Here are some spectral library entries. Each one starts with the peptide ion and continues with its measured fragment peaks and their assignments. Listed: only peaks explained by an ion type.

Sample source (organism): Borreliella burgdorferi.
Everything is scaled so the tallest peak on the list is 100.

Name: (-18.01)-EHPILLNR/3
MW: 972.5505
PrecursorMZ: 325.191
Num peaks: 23
84.045 5 a1
86.097 100 imm L/I
87.055 1 imm N
102.055 7 imm E
110.071 10 imm H
112.087 6 imm R-NH3
157.109 2 y1-H2O
158.093 4 y1-NH3
175.119 21 y1
183.149 21 int PI-CO
211.144 6 int PI
221.104 10 a2
228.135 3 int LN
249.099 45 b2
272.136 15 y2-NH3
289.162 29 y2
346.152 21 b3
385.220 4 y3-NH3
402.247 30 y3
431.241 32 a4
459.236 21 b4
515.331 3 y4
572.321 3 b5
Probability correct: 0.99

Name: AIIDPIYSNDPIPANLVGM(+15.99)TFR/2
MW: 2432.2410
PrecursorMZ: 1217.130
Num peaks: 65
120.081 2 imm F
136.076 2 imm Y
157.133 23 a2
175.119 6 y1
183.149 23 int PI-CO
185.128 18 b2
211.144 19 int PI
213.087 5 int DP
251.103 2 int YS
282.181 6 int IPA
298.213 3 b3
322.188 3 y2
326.171 21 int IDP
374.208 13 int PIY
396.225 3 int IPAN
406.207 2 y3-NH3
413.240 14 b4
423.235 6 y3
439.255 5 int IIDP
461.239 7 int PIYS
480.173 14 int YSND
489.235 7 int DPIY
506.273 2 y4-CH4SO
510.293 20 b5
563.294 11 y5-CH4SO
575.283 3 int PIYSN
623.378 13 b6
627.292 21 y5
662.364 5 y6-CH4SO
690.310 32 int PIYSND
726.362 9 y6
775.450 3 y7-CH4SO
786.440 10 b7
839.446 7 y7
873.470 5 b8
889.488 5 y8-CH4SO
953.487 7 y8
960.528 3 y9-CH4SO
987.517 2 b9
1011.022 3 y18++
1024.525 4 y9
1057.580 73 y10-CH4SO
1085.516 3 b10-NH3
1102.548 3 b10
1104.552 6 y10-NH3
1121.579 100 y10
1170.654 2 y11-CH4SO
1234.653 5 y11
1267.716 86 y12-CH4SO
1312.674 2 b12
1314.697 3 y12-NH3
1331.715 81 y12
1382.743 13 y13-CH4SO
1446.740 18 y13
1496.786 13 y14-CH4SO
1560.784 15 y14
1583.817 34 y15-CH4SO
1630.803 4 y15-NH3
1647.818 34 y15
1746.882 24 y16-CH4SO
1793.863 2 y16-NH3
1810.882 19 y16
1859.967 3 y17-CH4SO
1923.954 2 y17
1957.015 9 y18-CH4SO
Probability correct: 0.99

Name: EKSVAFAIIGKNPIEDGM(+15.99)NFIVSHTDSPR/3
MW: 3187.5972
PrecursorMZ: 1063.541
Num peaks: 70
175.119 7 y1
186.124 10 int GK
219.113 7 int AF
240.134 42 b2-H2O
258.145 31 b2
272.172 10 y2
290.150 13 int AFA
299.208 6 int IGK
325.187 6 int NPI
327.167 13 b3-H2O
332.197 7 int FAI
345.177 18 b3
359.204 64 y3
403.234 9 int AFAI
405.213 9 int SVAF
413.251 6 int IGKN
426.235 14 b4-H2O
444.246 8 b4
474.231 13 y4
497.273 11 b5-H2O
515.283 11 b5
575.279 28 y5
644.340 12 b6-H2O
662.353 6 b6
712.339 37 y6
715.379 13 b7-H2O
733.390 19 b7
781.360 7 y7-H2O
799.371 100 y7
828.462 14 b8-H2O
846.474 26 b8
898.440 98 y8
908.424 7 y16-H2O++
933.954 10 y17-CH4SO++
941.551 7 b9-H2O
959.557 15 b9
965.954 21 y17++
1011.525 65 y9
1042.210 6 parent-CH4SO+++
1057.535 13 parent-H2O+++
1083.536 15 y20-CH4SO++
1084.036 24 y20-CH4SO++ iso1
1087.026 6 y19++
1115.534 27 y20++
1140.078 16 y21-CH4SO++
1144.680 8 b11
1158.594 27 y10
1172.078 22 y21++
1196.622 11 y22-CH4SO++
1228.620 14 y22++
1232.139 9 y23-CH4SO++
1240.704 9 b12-H2O
1258.719 15 b12
1264.140 11 y23++
1264.638 23 y23++ iso1
1272.637 33 y11
1305.670 8 y24-CH4SO++
1306.172 17 y24-CH4SO++ iso1
1337.673 18 y24++
1341.192 11 y25-CH4SO++
1373.191 16 y25++
1412.694 28 y13-CH4SO
1476.694 35 y13
1527.720 18 y14-CH4SO
1591.723 14 y14
1656.770 19 y15-CH4SO
1720.764 17 y15
1866.901 20 y17-CH4SO
1930.896 20 y17
1980.945 10 y18-CH4SO
Probability correct: 0.99